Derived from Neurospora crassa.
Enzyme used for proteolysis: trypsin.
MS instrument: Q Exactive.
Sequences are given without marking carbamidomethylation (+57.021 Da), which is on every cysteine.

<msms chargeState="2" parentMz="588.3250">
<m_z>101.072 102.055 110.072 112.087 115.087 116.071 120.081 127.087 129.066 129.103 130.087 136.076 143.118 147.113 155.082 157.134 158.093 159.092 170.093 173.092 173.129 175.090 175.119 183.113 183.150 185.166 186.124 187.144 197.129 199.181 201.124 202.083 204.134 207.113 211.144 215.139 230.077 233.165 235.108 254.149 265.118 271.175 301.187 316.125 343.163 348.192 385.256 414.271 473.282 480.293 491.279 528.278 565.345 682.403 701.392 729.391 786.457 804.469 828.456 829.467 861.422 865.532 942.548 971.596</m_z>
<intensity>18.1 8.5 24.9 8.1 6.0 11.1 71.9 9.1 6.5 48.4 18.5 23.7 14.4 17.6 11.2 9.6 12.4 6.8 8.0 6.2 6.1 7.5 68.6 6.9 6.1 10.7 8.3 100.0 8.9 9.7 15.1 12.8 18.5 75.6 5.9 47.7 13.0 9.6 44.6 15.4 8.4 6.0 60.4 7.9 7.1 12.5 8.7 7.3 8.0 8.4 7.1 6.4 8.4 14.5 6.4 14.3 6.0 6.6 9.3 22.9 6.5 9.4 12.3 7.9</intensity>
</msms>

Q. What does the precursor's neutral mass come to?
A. Neutral mass = 2 × (m/z − 1.00728) = 1174.635 Da.

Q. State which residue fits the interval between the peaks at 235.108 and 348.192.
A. Here the gap is 113.084, a match for leucine or isoleucine (L/I) with its residue mass of 113.084.

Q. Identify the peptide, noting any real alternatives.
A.
1. SFLVSNNLPGK 0.99

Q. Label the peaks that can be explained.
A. 147.113: y1; 204.134: y2; 301.187: y3; 414.271: y4; 729.391: y7; 828.456: y8; 235.108: b2; 348.192: b3; 129.103: y1-H2O; 130.087: y1-NH3; 186.124: y2-H2O; 207.113: a2; 316.125: int SNN; 120.081: Imm-F

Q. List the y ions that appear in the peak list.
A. y1, y2, y3, y4, y7 and y8.